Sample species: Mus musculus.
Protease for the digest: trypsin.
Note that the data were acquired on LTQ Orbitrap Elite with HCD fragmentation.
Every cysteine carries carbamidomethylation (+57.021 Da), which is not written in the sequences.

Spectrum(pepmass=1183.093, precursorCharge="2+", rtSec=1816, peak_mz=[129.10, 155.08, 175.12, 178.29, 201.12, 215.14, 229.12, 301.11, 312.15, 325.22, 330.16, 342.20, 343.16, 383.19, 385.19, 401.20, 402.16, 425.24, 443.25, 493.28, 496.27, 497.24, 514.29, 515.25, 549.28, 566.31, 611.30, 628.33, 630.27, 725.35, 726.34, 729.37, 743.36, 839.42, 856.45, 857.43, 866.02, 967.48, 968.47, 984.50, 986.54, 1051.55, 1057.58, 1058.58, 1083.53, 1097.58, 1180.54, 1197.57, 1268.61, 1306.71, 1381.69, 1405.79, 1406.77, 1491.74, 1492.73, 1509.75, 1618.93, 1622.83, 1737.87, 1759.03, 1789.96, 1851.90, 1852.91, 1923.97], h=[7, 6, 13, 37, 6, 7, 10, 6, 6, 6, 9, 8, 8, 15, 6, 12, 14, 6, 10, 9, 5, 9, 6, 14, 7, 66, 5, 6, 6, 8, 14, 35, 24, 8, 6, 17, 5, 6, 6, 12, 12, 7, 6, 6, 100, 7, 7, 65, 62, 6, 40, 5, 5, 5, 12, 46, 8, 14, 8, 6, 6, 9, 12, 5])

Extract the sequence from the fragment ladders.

The 2+ precursor ion, m/z 1183.093, has neutral mass 2364.171 Da.

From the C-terminus, the y series, with water plus one proton (19.018) as its origin:
y1 175.12: +156.10 = R
y? 566.31: +391.19 = a gap (residues unknown)
y? 729.37: +163.06 = Y
y? 857.43: +128.06 = Q
y? 1083.53: +226.10 = a gap (could be E + P, in either order)
y? 1197.57: +114.04 = N
y? 1268.61: +71.04 = A
y? 1381.69: +113.08 = L/I
y? 1509.75: +128.06 = Q
y? 1622.83: +113.08 = L/I
y? 1737.87: +115.04 = D
y? 1851.90: +114.03 = N
Last y ion to whole peptide (MH+): 513.28 = a gap (residues unknown)

b series (read from the N-terminus; start 1.007, a proton):
b2 229.12: +228.11 = a gap (could be D + L/I, or E + V, or M + P, in either order)
b3 342.20: +113.08 = L/I
b4 443.25: +101.05 = T
b5 514.29: +71.04 = A
b6 628.33: +114.04 = N
b7 743.36: +115.03 = D
b8 856.45: +113.09 = L/I
b9 984.50: +128.05 = Q
b10 1097.58: +113.08 = L/I

Together the steps give [228.11 Da]LTANDLQLAN[226.10 Da]QY[391.19 Da]R, with each open stretch written as its mass. Mass does not tell L from I, so L stands for either.

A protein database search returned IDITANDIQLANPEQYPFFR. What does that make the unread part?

Gap 228.11 -> ID (228.111)
Gap 226.10 -> PE (226.095)
Gap 391.19 -> PFF (391.190)
Its calculated mass is 2364.175 Da, and the precursor gives 2364.171.

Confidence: firm
Peaks accounted for:
- y1, 175.12
- a2, 201.12
- int IT, 215.14
- b2, 229.12
- int AND, 301.11
- int DIT-H2O, 312.15
- int DIT, 330.16
- b3, 342.20
- int NDI, 343.16
- int DITA, 401.20
- int TAND, 402.16
- b4-H2O, 425.24
- b4, 443.25
- b5, 514.29
- y4-NH3, 549.28
- y4, 566.31
- b6-NH3, 611.30
- b6, 628.33
- b7-H2O, 725.35
- b7-NH3, 726.34
- y5, 729.37
- b7, 743.36
- b8-NH3, 839.42
- b8, 856.45
- y6, 857.43
- b9-NH3, 967.48
- y7-H2O, 968.47
- b9, 984.50
- y8, 1083.53
- b10, 1097.58
- y9-NH3, 1180.54
- y9, 1197.57
- y10, 1268.61
- y11, 1381.69
- b14-NH3, 1491.74
- y12-NH3, 1492.73
- y12, 1509.75
- y13, 1622.83
- y14, 1737.87
- y15, 1851.90
- y15 13C, 1852.91